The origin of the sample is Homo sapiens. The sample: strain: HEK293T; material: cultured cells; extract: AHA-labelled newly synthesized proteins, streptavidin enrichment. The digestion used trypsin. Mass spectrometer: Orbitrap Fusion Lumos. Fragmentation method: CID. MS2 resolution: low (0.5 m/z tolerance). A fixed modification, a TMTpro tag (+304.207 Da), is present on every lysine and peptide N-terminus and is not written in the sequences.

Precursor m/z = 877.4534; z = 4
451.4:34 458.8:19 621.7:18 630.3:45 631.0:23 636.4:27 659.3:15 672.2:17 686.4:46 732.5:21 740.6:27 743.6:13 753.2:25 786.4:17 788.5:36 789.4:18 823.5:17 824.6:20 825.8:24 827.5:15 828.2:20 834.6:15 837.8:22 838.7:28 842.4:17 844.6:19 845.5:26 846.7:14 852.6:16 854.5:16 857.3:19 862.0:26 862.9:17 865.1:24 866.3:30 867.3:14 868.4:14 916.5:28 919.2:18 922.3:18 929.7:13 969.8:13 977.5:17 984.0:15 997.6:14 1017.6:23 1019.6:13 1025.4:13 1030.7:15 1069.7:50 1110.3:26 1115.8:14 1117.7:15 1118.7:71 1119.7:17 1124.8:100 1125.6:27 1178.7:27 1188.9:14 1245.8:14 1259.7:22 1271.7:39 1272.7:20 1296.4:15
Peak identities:
659.3 y5
788.5 y6
1271.7 y11
636.4 y11^2+
1124.8 y19^2+
1188.9 y20^2+
1245.8 y21^2+
1296.4 y22^2+
732.5 b4
845.5 b5
916.5 b6
1017.6 b7
1259.7 b9
630.3 b9^2+
1118.7 b17^2+
789.4 y6 isotope
846.7 b5 isotope
1272.7 y11 isotope
Candidate: ELQGLATNQPFFWEAQAPVSTVEQLDQR (90%)
Modified residues: only the fixed ones
Error: +1.2 ppm
Matched intensity: 37%
Species: Homo sapiens
Measured neutral mass: 3505.784 Da